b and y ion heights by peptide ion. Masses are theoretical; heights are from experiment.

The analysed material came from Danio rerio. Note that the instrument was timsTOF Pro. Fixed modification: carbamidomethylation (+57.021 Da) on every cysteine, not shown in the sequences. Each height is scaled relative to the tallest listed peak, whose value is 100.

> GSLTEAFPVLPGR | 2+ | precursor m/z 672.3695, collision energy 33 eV
(258.145,22) <b3>
(329.193,100) <y3>
(359.193,34) <b4>
(442.277,15) <y4>
(488.235,35) <b5>
(541.346,15) <y5>
(559.272,25) <b6>
(638.398,19) <y6>
(706.341,18) <b7>
(785.467,11) <y7>
(803.393,5) <b8>
(856.504,19) <y8>
(902.462,16) <b9>
(985.547,28) <y9>
(1015.546,36) <b10>
(1086.594,8) <y10>

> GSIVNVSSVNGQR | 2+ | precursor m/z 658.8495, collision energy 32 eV
(258.145,24) <b3>
(303.178,7) <y2>
(357.213,13) <b4>
(360.199,29) <y3>
(471.256,24) <b5>
(474.242,8) <y4>
(570.325,5) <b6>
(573.310,7) <y5>
(657.357,17) <b7>
(660.342,28) <y6>
(747.374,100) <y7>
(843.457,4) <b9>
(846.443,20) <y8>
(960.486,37) <y9>
(1059.554,18) <y10>
(1142.580,5) <b12>

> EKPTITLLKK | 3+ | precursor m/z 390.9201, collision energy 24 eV
(228.626,56) <b4++>
(258.145,86) <b2>
(275.208,100) <y2>
(388.292,42) <y3>
(456.245,86) <b4>
(501.376,63) <y4>
(569.329,65) <b5>
(602.424,93) <y5>
(816.555,53) <y7>
(913.608,95) <y8>

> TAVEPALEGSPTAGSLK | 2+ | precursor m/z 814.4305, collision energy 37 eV
(260.197,19) <y2>
(272.160,59) <b3>
(347.229,5) <y3>
(401.203,100) <b4>
(404.250,2) <y4>
(475.287,7) <y5>
(498.256,7) <b5>
(569.293,9) <b6>
(576.335,5) <y6>
(673.388,44) <y7>
(682.377,11) <b7>
(760.420,22) <y8>
(811.420,12) <b8>
(817.441,13) <y9>
(868.441,6) <b9>
(946.484,5) <y10>
(955.473,9) <b10>
(1052.526,1) <b11>
(1059.568,8) <y11>
(1130.605,4) <y12>
(1227.658,6) <y13>
(1356.701,1) <y14>
(1455.769,3) <y15>

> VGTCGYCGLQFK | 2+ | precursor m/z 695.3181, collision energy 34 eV
(258.145,48) <b3>
(294.181,59) <y2>
(418.175,64) <b4>
(422.240,37) <y3>
(535.324,100) <y4>
(592.345,67) <y5>
(638.260,11) <b6>
(752.376,74) <y6>
(855.312,25) <b8>
(915.439,37) <y7>
(972.461,42) <y8>
(1132.491,58) <y9>
(1290.561,11) <y11>

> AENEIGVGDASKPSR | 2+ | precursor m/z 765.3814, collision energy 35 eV
(315.130,34) <b3>
(359.204,100) <y3>
(444.173,70) <b4>
(487.299,60) <y4>
(557.257,67) <b5>
(574.331,24) <y5>
(614.278,10) <b6>
(645.368,57) <y6>
(713.346,74) <b7>
(760.395,50) <y7>
(770.368,30) <b8>
(817.416,48) <y8>
(885.395,8) <b9>
(916.485,25) <y9>
(973.506,52) <y10>
(1086.590,46) <y11>
(1171.559,21) <b12>

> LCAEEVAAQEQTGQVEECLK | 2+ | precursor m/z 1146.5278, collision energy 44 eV
(260.197,80) <y2>
(274.122,57) <b2>
(345.159,82) <b3>
(420.228,49) <y3>
(474.202,90) <b4>
(549.270,46) <y4>
(603.244,33) <b5>
(678.313,66) <y5>
(702.313,71) <b6>
(773.350,46) <b7>
(777.381,44) <y6>
(844.387,30) <b8>
(905.440,36) <y7>
(962.461,18) <y8>
(972.445,48) <b9>
(1063.509,69) <y9>
(1101.488,31) <b10>
(1191.567,41) <y10>
(1229.547,31) <b11>
(1320.610,18) <y11>
(1330.594,100) <b12>
(1448.669,18) <y12>
(1590.743,15) <y14>
(1614.743,62) <b15>

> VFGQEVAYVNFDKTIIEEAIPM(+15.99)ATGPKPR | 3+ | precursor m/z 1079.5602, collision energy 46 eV
(432.224,25) <b4>
(485.761,65) <y9++>
(542.303,100) <y10++>
(554.341,8) <y5>
(561.267,38) <b5>
(642.342,8) <y12++>
(660.335,14) <b6>
(731.372,19) <b7>
(894.436,27) <b8>
(970.514,7) <y9>
(992.033,28) <y18++>
(993.504,23) <b9>
(1107.547,7) <b10>
(1122.588,29) <y20++>
(1254.615,43) <b11>

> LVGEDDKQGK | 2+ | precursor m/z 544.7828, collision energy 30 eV
(213.160,48) <b2>
(270.181,37) <b3>
(332.193,60) <y3>
(399.224,40) <b4>
(460.288,89) <y4>
(514.251,37) <b5>
(575.315,100) <y5>
(629.278,24) <b6>
(690.342,42) <y6>
(819.384,25) <y7>
(876.406,87) <y8>
(885.431,24) <b8>
(942.453,9) <b9>
(975.474,28) <y9>

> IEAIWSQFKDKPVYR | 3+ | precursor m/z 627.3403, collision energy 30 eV
(243.134,100) <b2>
(314.171,59) <b3>
(437.251,57) <y3>
(534.303,13) <y4>
(552.298,66) <b9++>
(634.343,35) <y10++>
(662.398,18) <y5>
(727.383,35) <y11++>
(783.925,57) <y12++>
(819.444,57) <y13++>
(883.965,32) <y14++>
(1052.589,32) <y8>
(1267.679,13) <y10>

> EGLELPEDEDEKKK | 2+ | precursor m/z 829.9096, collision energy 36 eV
(300.155,41) <b3>
(403.303,55) <y3>
(429.198,100) <b4>
(532.345,35) <y4>
(542.282,94) <b5>
(647.372,50) <y5>
(768.377,38) <b7>
(776.415,58) <y6>
(883.404,31) <b8>
(891.442,47) <y7>
(1012.447,31) <b9>
(1020.484,41) <y8>
(1117.537,91) <y9>
(1127.474,23) <b10>
(1230.621,53) <y10>
(1359.664,37) <y11>
(1384.611,12) <b12>

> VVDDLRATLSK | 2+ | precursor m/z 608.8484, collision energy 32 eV
(234.145,12) <y2>
(314.171,25) <b3>
(347.229,36) <y3>
(429.198,19) <b4>
(448.277,19) <y4>
(519.314,14) <y5>
(542.282,31) <b5>
(675.415,24) <y6>
(698.383,14) <b6>
(769.420,26) <b7>
(788.499,100) <y7>
(870.468,38) <b8>
(903.526,28) <y8>
(983.552,13) <b9>
(1018.553,79) <y9>
(1070.584,16) <b10>
(1117.621,13) <y10>

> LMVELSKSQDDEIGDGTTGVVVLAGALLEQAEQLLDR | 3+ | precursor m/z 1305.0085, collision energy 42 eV
(290.146,97) <y2>
(403.230,63) <y3>
(516.314,37) <y4>
(644.373,77) <y5>
(773.415,15) <y6>
(801.454,21) <b7>
(1016.544,100) <b9>
(1101.553,29) <y9>
(1127.126,18) <y22++>
(1194.104,73) <b23++>
(1214.638,39) <y10>
(1229.623,47) <b24++>